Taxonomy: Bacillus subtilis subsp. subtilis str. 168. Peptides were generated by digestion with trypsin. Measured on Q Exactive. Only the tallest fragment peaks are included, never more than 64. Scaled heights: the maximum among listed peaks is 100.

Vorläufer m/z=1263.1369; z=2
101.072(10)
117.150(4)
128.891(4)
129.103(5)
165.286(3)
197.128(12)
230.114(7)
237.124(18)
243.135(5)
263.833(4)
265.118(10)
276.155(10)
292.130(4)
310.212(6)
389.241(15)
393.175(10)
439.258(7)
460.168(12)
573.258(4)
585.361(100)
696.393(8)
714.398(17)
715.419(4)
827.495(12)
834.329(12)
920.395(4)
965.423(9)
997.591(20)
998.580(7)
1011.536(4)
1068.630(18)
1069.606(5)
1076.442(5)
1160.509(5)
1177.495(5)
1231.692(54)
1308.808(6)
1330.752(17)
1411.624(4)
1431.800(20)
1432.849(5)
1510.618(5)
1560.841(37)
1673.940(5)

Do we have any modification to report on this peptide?
No modifications to list.

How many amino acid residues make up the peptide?
22 residues in total.

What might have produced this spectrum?
TYQTDDQLETVYAGLLEPVIEK [0.99]

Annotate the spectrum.
y5 = 585.36, y11 = 1231.69, y14 = 1560.84, y9 = 997.59, y13 = 1431.80, y10 = 1068.63, a2 = 237.12, y6 = 714.40, y12 = 1330.75, y3 = 389.24, QTDD internal = 460.17, y7 = 827.50, b7-H2O = 834.33, PV internal = 197.13, b3 = 393.18, y2 = 276.16, b2 = 265.12, imm(Q) = 101.07, b8 = 965.42, y6-H2O = 696.39, QT internal = 230.11, LEPV internal = 439.26, PVI internal = 310.21, b9-H2O = 1076.44, y15 = 1673.94, b10-H2O = 1177.50, LE internal = 243.14, y1-H2O = 129.10, YQ internal = 292.13

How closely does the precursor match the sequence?
The deviation from the calculated m/z of 1263.1365 is +0.3 ppm.

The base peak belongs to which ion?
The peak at m/z 585.361 belongs to y5, i.e. the last 5 residues (PVIEK), charge 1+.

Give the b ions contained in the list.
b2, b3 and b8.

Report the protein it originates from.
Uncharacterized protein YqgN (yqgN, P54491), residues 86 to 107.